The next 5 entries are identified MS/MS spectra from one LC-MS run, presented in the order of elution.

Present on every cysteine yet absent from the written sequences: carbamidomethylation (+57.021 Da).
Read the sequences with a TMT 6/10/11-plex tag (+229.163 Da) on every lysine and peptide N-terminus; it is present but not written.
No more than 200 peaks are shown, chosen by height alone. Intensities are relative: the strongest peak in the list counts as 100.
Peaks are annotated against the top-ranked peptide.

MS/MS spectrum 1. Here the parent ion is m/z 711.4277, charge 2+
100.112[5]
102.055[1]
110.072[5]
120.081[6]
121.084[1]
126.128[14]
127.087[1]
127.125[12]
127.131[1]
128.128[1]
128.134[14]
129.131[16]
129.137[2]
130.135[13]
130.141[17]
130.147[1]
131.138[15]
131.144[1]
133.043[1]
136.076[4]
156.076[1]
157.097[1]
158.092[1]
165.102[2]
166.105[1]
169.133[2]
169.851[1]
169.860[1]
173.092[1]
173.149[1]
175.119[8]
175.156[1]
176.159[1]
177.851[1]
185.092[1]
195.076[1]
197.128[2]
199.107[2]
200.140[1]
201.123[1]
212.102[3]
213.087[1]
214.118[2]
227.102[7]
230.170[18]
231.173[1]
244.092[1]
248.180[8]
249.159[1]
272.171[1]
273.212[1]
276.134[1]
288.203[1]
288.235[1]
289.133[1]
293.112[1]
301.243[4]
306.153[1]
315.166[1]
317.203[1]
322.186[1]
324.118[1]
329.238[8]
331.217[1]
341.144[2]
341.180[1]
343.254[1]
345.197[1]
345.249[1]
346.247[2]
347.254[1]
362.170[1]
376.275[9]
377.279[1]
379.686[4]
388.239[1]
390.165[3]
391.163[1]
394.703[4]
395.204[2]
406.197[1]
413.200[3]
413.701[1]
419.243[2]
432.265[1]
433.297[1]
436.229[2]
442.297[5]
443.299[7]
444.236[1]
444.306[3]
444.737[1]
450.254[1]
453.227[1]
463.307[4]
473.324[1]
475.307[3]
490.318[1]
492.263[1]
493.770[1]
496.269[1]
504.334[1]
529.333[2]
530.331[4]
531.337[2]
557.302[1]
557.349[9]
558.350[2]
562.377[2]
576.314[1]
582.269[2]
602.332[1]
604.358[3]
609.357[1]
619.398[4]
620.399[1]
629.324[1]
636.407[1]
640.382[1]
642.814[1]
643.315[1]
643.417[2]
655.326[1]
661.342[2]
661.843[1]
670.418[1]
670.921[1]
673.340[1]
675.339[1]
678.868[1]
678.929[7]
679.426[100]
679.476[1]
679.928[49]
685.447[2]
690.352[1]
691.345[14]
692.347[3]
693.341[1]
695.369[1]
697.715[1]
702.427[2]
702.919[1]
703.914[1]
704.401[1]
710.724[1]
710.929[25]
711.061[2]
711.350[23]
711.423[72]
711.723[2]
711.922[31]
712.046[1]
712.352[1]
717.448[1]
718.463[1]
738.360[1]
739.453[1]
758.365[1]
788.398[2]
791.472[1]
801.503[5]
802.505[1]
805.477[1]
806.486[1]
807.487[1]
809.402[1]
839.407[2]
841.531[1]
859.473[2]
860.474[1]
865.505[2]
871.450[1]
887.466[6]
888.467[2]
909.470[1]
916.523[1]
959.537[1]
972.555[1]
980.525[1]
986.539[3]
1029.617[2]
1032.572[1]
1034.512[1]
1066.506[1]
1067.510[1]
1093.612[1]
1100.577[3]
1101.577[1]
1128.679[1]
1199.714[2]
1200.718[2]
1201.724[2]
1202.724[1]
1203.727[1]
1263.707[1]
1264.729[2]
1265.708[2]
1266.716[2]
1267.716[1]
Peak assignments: reporter at 126.128, reporter at 127.125, reporter at 127.131, reporter at 128.128, reporter at 128.134, reporter at 129.131, reporter at 129.137, reporter at 130.135, reporter at 130.141, reporter at 130.147, reporter at 131.138, reporter at 131.144, cleaved tag at 230.170, cleaved tag M+1 at 231.173, a1 at 301.243, b1 at 329.238, y1 at 376.275, y1 M+1 at 377.279, y2 at 463.307, b3 at 557.349, b3 M+1 at 558.350, y3 at 562.377, y4 at 619.398, y4 M+1 at 620.399, b4-CH4SO at 640.382, parent-CH4SO 2+ at 679.426, parent-CH4SO 2+ M+1 at 679.928, parent 2+ at 711.423, parent 2+ M+1 at 711.922, y5 at 718.463, b5-CH4SO at 739.453, y6-CH4SO at 801.503, y6-CH4SO M+1 at 802.505, y6 at 865.505, y7-CH4SO at 916.523, b7 at 959.537, y7 at 980.525, y8-CH4SO at 1029.617, y8 at 1093.612
Leading candidate: VLDM(ox)VGVSK, probability 0.90
Formula: C57[13C]8H114N12[15N]2O18S
Monoisotopic mass: 1420.8365 Da
Organism: Oceanidesulfovibrio marinus

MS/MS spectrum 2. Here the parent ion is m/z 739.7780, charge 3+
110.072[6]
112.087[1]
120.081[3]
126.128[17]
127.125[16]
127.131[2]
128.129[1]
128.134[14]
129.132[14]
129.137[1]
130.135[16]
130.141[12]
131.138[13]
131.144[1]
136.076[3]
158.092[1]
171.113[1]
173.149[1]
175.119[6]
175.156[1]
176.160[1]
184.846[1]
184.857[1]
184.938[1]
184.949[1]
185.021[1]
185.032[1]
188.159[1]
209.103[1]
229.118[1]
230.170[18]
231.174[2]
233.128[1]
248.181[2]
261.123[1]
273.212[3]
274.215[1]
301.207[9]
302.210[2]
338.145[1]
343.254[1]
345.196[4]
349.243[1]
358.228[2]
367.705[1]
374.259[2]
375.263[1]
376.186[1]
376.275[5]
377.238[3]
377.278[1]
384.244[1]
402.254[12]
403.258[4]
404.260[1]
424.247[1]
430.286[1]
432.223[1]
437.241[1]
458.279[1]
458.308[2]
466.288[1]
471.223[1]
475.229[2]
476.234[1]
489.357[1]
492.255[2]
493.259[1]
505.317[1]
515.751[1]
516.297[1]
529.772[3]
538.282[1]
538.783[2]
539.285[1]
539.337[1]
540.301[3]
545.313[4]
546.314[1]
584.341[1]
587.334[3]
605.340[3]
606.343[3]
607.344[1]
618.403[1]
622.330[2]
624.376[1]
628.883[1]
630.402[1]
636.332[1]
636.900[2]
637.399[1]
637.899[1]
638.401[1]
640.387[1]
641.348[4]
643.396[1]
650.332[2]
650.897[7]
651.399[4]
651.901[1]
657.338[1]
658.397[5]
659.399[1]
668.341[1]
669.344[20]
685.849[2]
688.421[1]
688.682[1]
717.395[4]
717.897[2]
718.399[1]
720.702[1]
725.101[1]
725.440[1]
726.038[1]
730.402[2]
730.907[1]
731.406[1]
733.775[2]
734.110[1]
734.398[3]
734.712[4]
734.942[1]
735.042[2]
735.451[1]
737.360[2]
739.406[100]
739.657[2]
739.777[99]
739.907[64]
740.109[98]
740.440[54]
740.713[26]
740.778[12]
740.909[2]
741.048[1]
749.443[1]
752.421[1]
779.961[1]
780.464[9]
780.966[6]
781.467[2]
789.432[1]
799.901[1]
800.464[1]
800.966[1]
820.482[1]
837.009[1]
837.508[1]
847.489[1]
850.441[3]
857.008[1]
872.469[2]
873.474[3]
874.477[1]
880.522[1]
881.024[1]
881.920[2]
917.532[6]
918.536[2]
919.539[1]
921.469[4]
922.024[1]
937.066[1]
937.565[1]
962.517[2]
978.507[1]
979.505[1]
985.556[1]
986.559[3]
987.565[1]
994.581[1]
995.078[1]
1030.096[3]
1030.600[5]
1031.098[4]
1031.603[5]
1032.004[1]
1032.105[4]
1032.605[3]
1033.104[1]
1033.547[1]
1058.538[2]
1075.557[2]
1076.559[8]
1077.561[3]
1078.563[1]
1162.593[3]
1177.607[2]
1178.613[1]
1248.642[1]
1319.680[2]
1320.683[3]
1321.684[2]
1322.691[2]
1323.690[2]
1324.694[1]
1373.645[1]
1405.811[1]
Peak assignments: reporter at 126.128, reporter at 127.125, reporter at 127.131, reporter at 128.129, reporter at 128.134, reporter at 129.132, reporter at 129.137, reporter at 130.135, reporter at 130.141, reporter at 131.138, reporter at 131.144, cleaved tag at 230.170, cleaved tag M+1 at 231.174, b1 at 345.196, y1 at 376.275, y1 M+1 at 377.278, a2 at 430.286, b2 at 458.279, y2 at 505.317, b3 at 545.313, b3 M+1 at 546.314, y3 at 618.403, a4 at 630.402, b4-H2O at 640.387, internal PSTK at 643.396, b8 2+ at 650.897, b8 2+ M+1 at 651.399, b8 2+ M+2 at 651.901, b4 at 658.397, b4 M+1 at 659.399, y8 2+ at 688.421, parent-H2O 3+ at 733.775, parent-H2O 3+ M+1 at 734.110, b10 2+ at 734.942, parent 3+ at 739.777, parent 3+ M+1 at 740.109, parent 3+ M+2 at 740.440, parent 3+ M+3 at 740.778, y4 at 749.443, y10 2+ at 780.464, y10 2+ M+1 at 780.966, y10 2+ M+2 at 781.467, b11 2+ at 800.464, b11 2+ M+1 at 800.966, y5 at 820.482, y11 2+ at 837.009, y11 2+ M+1 at 837.508, b12 2+ at 857.008, y12 2+ at 880.522, y12 2+ M+1 at 881.024, y6 at 917.532, y6 M+1 at 918.536, y6 M+2 at 919.539, y13 2+ at 937.066, y13 2+ M+1 at 937.565
Leading candidate: DLSIPSTKPAMLEK, probability 0.99
Formula: C91[13C]12H176N19[15N]3O28S
Monoisotopic mass: 2216.3059 Da
Organism: Oceanidesulfovibrio marinus
Likely also present: GGTAAFIDAEHALDVNYAR, charge 3, m/z 740.71; its peaks: y1 at 175.119, b4 at 516.297, b5 at 587.334, y5 at 622.330, b6 at 734.398, y6 at 737.360, b7 at 847.489, y7 at 850.441, b8 at 962.517, b9 at 1033.547, y9 at 1058.538, b10 at 1162.593, y12 at 1373.645

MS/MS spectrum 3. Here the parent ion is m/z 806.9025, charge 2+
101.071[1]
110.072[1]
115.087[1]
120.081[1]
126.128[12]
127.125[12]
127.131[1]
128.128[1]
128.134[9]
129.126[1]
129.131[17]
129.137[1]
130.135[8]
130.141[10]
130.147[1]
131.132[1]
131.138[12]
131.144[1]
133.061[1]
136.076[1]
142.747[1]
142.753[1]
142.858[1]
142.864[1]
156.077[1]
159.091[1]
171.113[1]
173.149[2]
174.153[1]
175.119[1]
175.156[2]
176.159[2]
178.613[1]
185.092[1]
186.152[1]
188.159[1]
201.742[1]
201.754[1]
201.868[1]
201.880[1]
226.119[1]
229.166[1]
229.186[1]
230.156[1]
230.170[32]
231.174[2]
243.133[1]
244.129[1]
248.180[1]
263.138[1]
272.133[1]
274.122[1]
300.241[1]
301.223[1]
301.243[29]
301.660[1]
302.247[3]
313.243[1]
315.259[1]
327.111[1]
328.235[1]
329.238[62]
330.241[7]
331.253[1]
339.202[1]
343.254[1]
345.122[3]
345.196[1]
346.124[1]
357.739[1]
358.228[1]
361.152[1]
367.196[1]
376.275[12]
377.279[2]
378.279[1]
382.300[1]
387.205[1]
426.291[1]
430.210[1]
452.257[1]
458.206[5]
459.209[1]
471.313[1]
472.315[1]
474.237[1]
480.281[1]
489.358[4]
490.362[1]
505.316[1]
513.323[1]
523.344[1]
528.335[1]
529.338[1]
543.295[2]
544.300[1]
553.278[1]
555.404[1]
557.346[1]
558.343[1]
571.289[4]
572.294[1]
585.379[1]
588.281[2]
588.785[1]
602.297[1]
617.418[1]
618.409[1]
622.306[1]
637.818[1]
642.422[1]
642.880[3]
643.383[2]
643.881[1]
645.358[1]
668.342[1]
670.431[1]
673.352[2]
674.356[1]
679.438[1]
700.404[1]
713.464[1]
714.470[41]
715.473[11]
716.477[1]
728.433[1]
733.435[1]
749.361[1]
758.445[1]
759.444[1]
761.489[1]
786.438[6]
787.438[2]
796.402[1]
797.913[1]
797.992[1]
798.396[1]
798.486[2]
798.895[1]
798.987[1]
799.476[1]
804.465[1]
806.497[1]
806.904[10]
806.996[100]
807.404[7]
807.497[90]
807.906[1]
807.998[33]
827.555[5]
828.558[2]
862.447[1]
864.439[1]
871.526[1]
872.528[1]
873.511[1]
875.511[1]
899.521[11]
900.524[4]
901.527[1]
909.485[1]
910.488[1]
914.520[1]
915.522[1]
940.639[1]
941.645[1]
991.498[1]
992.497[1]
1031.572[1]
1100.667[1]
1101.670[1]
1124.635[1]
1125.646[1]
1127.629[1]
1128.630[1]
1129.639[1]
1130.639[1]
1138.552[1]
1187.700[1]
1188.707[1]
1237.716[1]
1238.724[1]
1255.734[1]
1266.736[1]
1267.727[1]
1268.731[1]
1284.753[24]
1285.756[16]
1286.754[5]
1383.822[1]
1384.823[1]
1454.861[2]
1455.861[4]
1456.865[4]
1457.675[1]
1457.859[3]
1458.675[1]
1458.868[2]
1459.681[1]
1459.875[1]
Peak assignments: imm(Q) at 101.071, imm(F) at 120.081, reporter at 126.128, reporter at 127.125, reporter at 127.131, reporter at 128.128, reporter at 128.134, reporter at 129.126, reporter at 129.131, reporter at 129.137, reporter at 130.135, reporter at 130.141, reporter at 130.147, reporter at 131.132, reporter at 131.138, reporter at 131.144, imm(W) at 159.091, y1 at 175.119, cleaved tag at 230.170, cleaved tag M+1 at 231.174, y2-NH3 at 272.133, b1 at 345.196, y3-NH3 at 458.206, y3-NH3 M+1 at 459.209, b3 at 602.297, y4 at 622.306, b4 at 749.361, parent-NH3 2+ at 798.396, parent-NH3 2+ M+1 at 798.895, parent 2+ at 806.904, parent 2+ M+1 at 807.404, parent 2+ M+2 at 807.906, b5 at 862.447, y6 at 864.439, b6 at 991.498, b6 M+1 at 992.497, b7 at 1138.552
Leading candidate: DQEFLEFWNR, probability 0.90
Formula: C72[13C]4H106N17[15N]O21
Monoisotopic mass: 1611.7884 Da
Organism: Oceanidesulfovibrio marinus
Likely also present: VPSCLLPQLK, charge 2, m/z 807.00; its peaks: y1 at 376.275, b2 at 426.291, y2 at 489.358, b3 at 513.323, y3 at 617.418, b4 at 673.352, y4 at 714.470, b5 at 786.438, y5 at 827.555, b6 at 899.521, y6 at 940.639, y7 at 1100.667, b8 at 1124.635, y8 at 1187.700, b9 at 1237.716, y9 at 1284.753

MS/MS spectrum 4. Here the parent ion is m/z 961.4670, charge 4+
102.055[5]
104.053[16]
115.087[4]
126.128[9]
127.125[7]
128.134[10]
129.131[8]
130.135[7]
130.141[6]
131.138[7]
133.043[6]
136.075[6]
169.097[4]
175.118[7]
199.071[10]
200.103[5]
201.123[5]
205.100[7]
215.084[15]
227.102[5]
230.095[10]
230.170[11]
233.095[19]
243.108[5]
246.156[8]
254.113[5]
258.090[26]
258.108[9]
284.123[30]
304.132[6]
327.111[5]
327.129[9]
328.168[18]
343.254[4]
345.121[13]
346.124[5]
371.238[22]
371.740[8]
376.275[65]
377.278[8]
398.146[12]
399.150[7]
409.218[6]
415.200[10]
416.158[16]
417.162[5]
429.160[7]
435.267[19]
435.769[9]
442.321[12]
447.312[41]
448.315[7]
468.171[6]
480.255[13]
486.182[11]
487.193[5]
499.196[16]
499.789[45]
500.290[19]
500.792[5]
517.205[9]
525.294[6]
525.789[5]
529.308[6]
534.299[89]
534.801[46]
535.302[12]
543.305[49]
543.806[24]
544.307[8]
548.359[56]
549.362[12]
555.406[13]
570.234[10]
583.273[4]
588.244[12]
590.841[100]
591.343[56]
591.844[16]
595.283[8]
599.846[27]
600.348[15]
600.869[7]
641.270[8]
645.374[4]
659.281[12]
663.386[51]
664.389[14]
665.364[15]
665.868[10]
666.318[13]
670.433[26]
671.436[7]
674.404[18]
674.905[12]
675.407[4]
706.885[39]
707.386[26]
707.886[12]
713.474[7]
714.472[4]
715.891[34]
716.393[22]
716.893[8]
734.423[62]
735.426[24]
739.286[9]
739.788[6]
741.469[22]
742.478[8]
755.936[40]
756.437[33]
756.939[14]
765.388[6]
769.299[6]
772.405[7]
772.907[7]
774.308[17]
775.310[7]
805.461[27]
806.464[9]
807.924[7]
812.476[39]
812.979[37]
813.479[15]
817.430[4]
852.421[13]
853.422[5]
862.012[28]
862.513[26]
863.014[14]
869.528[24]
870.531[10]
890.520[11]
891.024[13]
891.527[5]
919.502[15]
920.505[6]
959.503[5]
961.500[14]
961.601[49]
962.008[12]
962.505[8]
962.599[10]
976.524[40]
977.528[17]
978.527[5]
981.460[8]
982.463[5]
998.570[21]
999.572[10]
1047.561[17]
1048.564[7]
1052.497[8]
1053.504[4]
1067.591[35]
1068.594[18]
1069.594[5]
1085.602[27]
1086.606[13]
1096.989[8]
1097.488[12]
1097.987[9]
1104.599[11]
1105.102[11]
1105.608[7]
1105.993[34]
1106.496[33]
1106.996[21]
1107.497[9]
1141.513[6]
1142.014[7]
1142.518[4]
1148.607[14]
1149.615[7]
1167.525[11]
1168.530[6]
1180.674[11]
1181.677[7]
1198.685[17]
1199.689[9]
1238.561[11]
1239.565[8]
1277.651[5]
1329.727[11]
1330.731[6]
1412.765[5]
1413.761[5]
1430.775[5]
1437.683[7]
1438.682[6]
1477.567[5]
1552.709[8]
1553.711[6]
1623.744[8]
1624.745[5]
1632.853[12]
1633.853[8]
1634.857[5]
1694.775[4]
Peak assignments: imm(E) at 102.055, imm(M) at 104.053, reporter at 126.128, reporter at 127.125, reporter at 128.134, reporter at 129.131, reporter at 130.135, reporter at 130.141, reporter at 131.138, imm(C(cam)) at 133.043, internal AP at 169.097, internal AQ at 200.103, internal SL at 201.123, internal MT-CO at 205.100, internal MT-H2O at 215.084, internal PC-CO at 230.095, cleaved tag at 230.170, internal MT at 233.095, internal AGN at 243.108, internal PC at 258.090, internal QE at 258.108, internal TMA at 304.132, internal PCS-H2O at 327.111, b1 at 343.254, internal PCS at 345.121, internal PCS M+1 at 346.124, y1 at 376.275, y1 M+1 at 377.278, internal APCS at 416.158, internal APCS M+1 at 417.162, b2 at 442.321, y2 at 447.312, y2 M+1 at 448.315, y8-NH3 2+ at 480.255, internal PCSAT at 517.205, y3 at 548.359, y3 M+1 at 549.362, b3 at 555.406, internal PCSATA at 588.244, y4-H2O at 645.374, y4 at 663.386, y4 M+1 at 664.389, b4 at 670.433, b4 M+1 at 671.436, a5 at 713.474, a5 M+1 at 714.472, y5 at 734.423, y5 M+1 at 735.426, b5 at 741.469, b5 M+1 at 742.478, y6 at 805.461, y6 M+1 at 806.464, b6 at 869.528, b6 M+1 at 870.531, y7 at 919.502, y7 M+1 at 920.505, y8-NH3 at 959.503, y8 at 976.524, y8 M+1 at 977.528, y8 M+2 at 978.527, b7 at 998.570, b7 M+1 at 999.572, y9 at 1047.561, y9 M+1 at 1048.564, b8-H2O at 1067.591, b8-H2O M+1 at 1068.594, b8-H2O M+2 at 1069.594, b8 at 1085.602, b8 M+1 at 1086.606, y20-H2O 2+ at 1096.989, y20-NH3 2+ at 1097.488, y20-NH3 2+ M+1 at 1097.987, y20 2+ at 1105.993, y20 2+ M+1 at 1106.496, y20 2+ M+2 at 1106.996, y20 2+ M+3 at 1107.497, y21 2+ at 1141.513, y21 2+ M+1 at 1142.014, y21 2+ M+2 at 1142.518, y10 at 1148.607, y10 M+1 at 1149.615, b9-H2O at 1180.674, b9-H2O M+1 at 1181.677, b9 at 1198.685, b9 M+1 at 1199.689, y11 at 1277.651, b10 at 1329.727, b10 M+1 at 1330.731, b11-H2O at 1412.765, b11-H2O M+1 at 1413.761, b11 at 1430.775, y12 at 1437.683, y12 M+1 at 1438.682, y13 at 1552.709, y13 M+1 at 1553.711, y14 at 1623.744, y14 M+1 at 1624.745, b13 at 1632.853, b13 M+1 at 1633.853, b13 M+2 at 1634.857, y15 at 1694.775
Leading candidate: LVLDAQESLMTMAPCSATAADCETAGNAADTAK, probability 0.99
Formula: C152[13C]8H266N40[15N]2O58S4
Monoisotopic mass: 3841.8248 Da
Organism: Oceanidesulfovibrio marinus
Likely also present: KLIGSNEFYIVGPESDPADIADAESVADAYAR, charge 4, m/z 961.25; its peaks: y1 at 175.118, y2 at 246.156, y3 at 409.218, y5 at 595.283, y6 at 666.318, y7 at 765.388, y8 at 852.421, y9 at 981.460, y10 at 1052.497, y11 at 1167.525, y12 at 1238.561

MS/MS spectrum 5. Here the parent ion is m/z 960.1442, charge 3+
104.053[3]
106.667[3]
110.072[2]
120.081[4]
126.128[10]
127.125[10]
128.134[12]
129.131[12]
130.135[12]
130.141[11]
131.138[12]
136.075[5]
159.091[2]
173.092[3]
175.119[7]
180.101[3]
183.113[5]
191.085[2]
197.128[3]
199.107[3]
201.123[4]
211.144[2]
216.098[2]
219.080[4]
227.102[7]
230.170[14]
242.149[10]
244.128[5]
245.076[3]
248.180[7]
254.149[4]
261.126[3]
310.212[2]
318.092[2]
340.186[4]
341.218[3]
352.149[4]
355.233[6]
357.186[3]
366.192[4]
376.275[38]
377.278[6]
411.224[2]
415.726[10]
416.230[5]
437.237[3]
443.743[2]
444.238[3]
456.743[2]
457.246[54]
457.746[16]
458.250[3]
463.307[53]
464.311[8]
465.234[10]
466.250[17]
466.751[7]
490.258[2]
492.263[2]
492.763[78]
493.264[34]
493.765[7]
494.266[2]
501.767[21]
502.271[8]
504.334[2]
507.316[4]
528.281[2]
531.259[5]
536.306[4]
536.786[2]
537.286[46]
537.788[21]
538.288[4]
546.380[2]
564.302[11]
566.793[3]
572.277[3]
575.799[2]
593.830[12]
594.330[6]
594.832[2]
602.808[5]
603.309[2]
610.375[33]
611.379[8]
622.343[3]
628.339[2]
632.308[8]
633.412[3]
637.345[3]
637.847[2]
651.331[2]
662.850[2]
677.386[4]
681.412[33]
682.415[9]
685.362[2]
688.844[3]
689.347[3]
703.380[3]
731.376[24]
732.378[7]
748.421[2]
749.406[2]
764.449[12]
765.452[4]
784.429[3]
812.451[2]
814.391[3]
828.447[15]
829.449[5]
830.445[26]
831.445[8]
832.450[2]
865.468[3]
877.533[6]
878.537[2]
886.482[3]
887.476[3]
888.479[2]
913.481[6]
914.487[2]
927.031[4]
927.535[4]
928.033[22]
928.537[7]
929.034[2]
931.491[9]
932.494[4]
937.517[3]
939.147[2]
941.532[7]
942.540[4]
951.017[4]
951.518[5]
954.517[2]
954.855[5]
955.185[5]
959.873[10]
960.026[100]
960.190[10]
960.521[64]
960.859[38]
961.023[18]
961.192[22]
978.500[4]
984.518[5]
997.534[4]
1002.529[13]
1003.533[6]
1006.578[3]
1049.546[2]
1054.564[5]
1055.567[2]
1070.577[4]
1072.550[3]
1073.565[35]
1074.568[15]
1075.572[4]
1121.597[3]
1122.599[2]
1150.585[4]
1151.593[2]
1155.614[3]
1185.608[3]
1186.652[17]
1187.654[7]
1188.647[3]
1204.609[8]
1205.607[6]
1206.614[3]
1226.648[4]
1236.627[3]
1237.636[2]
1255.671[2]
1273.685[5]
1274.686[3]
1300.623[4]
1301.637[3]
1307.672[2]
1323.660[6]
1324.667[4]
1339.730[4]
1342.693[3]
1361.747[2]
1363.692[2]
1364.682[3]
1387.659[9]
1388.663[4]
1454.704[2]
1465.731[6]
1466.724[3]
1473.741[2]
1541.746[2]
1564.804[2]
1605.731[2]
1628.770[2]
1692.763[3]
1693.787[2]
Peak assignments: imm(M) at 104.053, imm(F) at 120.081, reporter at 126.128, reporter at 127.125, reporter at 128.134, reporter at 129.131, reporter at 130.135, reporter at 130.141, reporter at 131.138, cleaved tag at 230.170, internal TAA at 244.128, internal SDD at 318.092, y1 at 376.275, y1 M+1 at 377.278, y2 at 463.307, y2 M+1 at 464.311, b3 at 531.259, y3 at 610.375, y3 M+1 at 611.379, b4 at 632.308, y4 at 681.412, y4 M+1 at 682.415, a5 at 703.380, b5 at 731.376, b5 M+1 at 732.378, y5-CH4SO at 764.449, y5-CH4SO M+1 at 765.452, y5 at 828.447, y5 M+1 at 829.449, b6 at 830.445, b6 M+1 at 831.445, b6 M+2 at 832.450, y6-CH4SO at 877.533, y6-CH4SO M+1 at 878.537, b7-H2O at 913.481, b7-H2O M+1 at 914.487, b7 at 931.491, b7 M+1 at 932.494, y6 at 941.532, y6 M+1 at 942.540, b8-H2O at 984.518, b8 at 1002.529, b8 M+1 at 1003.533, y7-CH4SO at 1006.578, y7 at 1070.577, b9 at 1073.565, b9 M+1 at 1074.568, b9 M+2 at 1075.572, y8-CH4SO at 1121.597, y8-CH4SO M+1 at 1122.599, y8 at 1185.608, b10 at 1186.652, b10 M+1 at 1187.654, y9-CH4SO at 1236.627, y9-CH4SO M+1 at 1237.636, b11-H2O at 1255.671, b11 at 1273.685, b11 M+1 at 1274.686, y9 at 1300.623, y9 M+1 at 1301.637, y10-CH4SO at 1323.660, y10-CH4SO M+1 at 1324.667, b12-H2O at 1342.693, y10 at 1387.659, y10 M+1 at 1388.663, y11-CH4SO at 1454.704, b13-H2O at 1473.741, y12 at 1605.731, y13-CH4SO at 1628.770, y13 at 1692.763
Leading candidate: ADDTVVTAAISSMSDDELM(ox)AFSK, probability 0.99
Formula: C116[13C]8H202N26[15N]2O45S2
Monoisotopic mass: 2877.4029 Da
Organism: Oceanidesulfovibrio marinus

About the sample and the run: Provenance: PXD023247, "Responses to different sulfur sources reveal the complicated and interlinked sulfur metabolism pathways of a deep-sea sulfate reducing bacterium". Sample from Oceanidesulfovibrio marinus. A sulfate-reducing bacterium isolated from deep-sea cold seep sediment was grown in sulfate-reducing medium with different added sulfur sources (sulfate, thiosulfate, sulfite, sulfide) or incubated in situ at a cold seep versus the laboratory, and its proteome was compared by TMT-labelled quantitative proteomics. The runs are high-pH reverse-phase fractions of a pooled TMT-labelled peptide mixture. Conditions of this sample: run type: fraction series; strain: CS1; material: cells. Digested with trypsin. Mass spectrometer: Q Exactive Plus. Fragmentation method: HCD.